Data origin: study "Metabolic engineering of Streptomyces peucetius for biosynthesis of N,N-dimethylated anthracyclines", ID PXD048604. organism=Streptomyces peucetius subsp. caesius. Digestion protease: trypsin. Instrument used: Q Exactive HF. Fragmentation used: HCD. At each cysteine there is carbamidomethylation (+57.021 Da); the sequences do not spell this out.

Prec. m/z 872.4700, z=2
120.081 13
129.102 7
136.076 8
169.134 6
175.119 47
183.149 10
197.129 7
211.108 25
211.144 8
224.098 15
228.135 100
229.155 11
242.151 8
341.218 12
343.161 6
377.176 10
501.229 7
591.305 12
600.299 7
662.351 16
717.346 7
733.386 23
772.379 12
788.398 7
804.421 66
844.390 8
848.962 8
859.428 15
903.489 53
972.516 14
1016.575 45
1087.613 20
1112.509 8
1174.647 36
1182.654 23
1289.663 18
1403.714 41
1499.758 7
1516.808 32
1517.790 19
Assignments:
| m/z | ion |
|---|---|
| 175.119 | y1 +R |
| 377.176 | y3 +SD |
| 591.305 | y5 +TL |
| 662.351 | y6 +A |
| 733.386 | y7 +A |
| 804.421 | y8 +A |
| 903.489 | y9 +V |
| 1016.575 | y10 +L |
| 1087.613 | y11 +A |
| 1174.647 | y12 +S |
| 1289.663 | y13 +D |
| 1403.714 | y14 +N |
| 1516.808 | y15 +I |
| 228.135 | b2 +VQ |
| 341.218 | b3 +I |
| 1499.758 | y15-17 |
| 211.108 | b2-17 |
| 242.151 | int QI |
| 343.161 | int IND |
Ranking:
1. VQINDSALVAAATLSDR: very high, 99%
Elemental formula: C73H126N22O27; Monoisotopic mass: 1742.9163 Da; Error: +5.3 ppm; Intensity explained: 73%; Bond coverage: 13 of 16